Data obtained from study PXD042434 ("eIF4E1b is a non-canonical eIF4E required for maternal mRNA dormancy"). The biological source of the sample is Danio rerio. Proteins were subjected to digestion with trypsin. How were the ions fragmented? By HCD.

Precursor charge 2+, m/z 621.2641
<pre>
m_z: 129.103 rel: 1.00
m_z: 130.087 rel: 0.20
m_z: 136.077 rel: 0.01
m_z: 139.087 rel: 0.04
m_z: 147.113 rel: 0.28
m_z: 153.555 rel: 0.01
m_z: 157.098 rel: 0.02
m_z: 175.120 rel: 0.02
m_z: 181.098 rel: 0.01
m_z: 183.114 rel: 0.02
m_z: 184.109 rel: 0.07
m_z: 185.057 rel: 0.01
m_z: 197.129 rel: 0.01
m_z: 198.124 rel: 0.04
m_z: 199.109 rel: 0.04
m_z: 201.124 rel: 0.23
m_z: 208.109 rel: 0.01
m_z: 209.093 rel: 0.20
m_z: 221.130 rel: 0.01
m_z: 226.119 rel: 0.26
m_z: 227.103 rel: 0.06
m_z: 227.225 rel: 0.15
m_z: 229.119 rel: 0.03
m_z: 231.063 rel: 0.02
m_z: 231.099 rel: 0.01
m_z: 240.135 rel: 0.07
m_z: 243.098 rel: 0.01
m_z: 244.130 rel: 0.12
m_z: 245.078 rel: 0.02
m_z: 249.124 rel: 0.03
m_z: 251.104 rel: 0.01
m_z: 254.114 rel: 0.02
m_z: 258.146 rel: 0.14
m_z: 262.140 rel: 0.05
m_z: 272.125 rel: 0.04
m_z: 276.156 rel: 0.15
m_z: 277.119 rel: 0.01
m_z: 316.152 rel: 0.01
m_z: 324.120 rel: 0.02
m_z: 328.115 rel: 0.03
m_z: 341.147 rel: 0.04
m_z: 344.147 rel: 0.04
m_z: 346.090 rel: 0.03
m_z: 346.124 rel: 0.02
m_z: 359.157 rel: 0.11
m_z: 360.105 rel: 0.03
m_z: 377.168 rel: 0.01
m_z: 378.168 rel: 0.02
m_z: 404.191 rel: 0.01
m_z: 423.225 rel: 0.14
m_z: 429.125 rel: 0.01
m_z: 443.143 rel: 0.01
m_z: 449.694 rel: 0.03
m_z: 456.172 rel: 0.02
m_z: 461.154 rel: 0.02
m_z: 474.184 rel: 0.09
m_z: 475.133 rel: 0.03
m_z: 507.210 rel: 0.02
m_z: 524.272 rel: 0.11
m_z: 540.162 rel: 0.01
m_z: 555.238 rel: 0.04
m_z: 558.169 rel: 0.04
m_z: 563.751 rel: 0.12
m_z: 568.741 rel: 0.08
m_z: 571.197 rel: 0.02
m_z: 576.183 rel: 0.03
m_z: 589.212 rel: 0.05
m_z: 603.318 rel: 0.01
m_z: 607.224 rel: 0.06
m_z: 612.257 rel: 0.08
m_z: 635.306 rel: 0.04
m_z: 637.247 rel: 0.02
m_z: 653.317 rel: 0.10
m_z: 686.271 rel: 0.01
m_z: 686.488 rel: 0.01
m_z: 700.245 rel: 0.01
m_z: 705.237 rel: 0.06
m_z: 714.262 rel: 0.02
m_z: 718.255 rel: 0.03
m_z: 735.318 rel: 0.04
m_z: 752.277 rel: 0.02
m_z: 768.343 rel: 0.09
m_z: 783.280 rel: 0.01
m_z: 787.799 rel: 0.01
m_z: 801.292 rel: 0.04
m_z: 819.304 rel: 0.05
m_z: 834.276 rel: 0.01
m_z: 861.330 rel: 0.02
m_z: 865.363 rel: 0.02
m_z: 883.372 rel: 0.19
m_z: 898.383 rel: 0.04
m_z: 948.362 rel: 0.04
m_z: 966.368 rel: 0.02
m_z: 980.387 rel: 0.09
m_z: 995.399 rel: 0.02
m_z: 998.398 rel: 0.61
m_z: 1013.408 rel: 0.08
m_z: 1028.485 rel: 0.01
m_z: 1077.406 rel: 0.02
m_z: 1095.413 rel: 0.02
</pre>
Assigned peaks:
147.113	y1 +K
276.156	y2 +E
423.225	y3 +F
524.272	y4 +T
653.317	y5 +E
768.343	y6 +D
883.372	y7 +D
998.398	y8 +D
563.751	y9(2+) +K
244.130	b2 +DK
359.157	b3 +D
474.184	b4 +D
589.212	b5 +D
718.255	b6 +E
819.304	b7 +T
966.368	b8 +F
1095.413	b9 +E
129.103	y1-H2O
130.087	y1-NH3
258.146	y2-H2O
635.306	y5-H2O
865.363	y7-H2O
980.387	y8-H2O
555.238	y9-NH3(2+)
226.119	b2-H2O
227.103	b2-NH3
341.147	b3-H2O
456.172	b4-H2O
571.197	b5-H2O
700.245	b6-H2O
801.292	b7-H2O
948.362	b8-H2O
1077.406	b9-H2O
612.257	prec-H2O(2+)
221.130	int(TF-CO)
231.063	int(DD)
231.099	int(ET)
245.078	int(DE)
249.124	int(TF)
277.119	int(FE)
328.115	int(DET-H2O)
346.090	int(DDD)
346.124	int(DET)
360.105	int(DDE)
378.168	int(ETF)
461.154	int(DDET)
475.133	int(DDDE)
507.210	int(ETFE)
Interpretation: DKDDDETFEK
Match confidence: 0.99
PTMs: none; Mass error: +3.3 ppm; Share of listed intensity explained: 71%; Bonds covered: 9 of 9; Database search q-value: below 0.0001; Measured neutral mass: 1240.514 Da